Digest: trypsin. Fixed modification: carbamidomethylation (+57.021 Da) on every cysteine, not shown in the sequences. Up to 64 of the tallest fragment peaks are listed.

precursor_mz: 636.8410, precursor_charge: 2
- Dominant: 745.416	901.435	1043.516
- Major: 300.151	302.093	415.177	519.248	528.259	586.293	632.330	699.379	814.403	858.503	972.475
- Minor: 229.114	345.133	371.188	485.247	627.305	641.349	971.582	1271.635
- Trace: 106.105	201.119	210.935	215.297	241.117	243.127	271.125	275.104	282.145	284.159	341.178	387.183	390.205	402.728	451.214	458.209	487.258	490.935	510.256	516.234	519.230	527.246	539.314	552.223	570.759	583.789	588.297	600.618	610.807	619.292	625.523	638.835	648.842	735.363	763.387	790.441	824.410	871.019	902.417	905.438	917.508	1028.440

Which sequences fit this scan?
- DGEIILLENTR (99%)

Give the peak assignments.
282.145 [internal GEI-H2O], 300.151 [internal GEI], 302.093 [b3], 387.183 [a4], 390.205 [y3], 415.177 [b4], 510.256 [b5-H2O], 519.248 [y4], 528.259 [b5], 632.330 [y5], 641.349 [b6], 745.416 [y6], 858.503 [y7], 971.582 [y8]

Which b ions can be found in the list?
b3, b4, b5 and b6.

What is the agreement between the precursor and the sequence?
m/z (calc) = 636.8433; error = -3.7 ppm.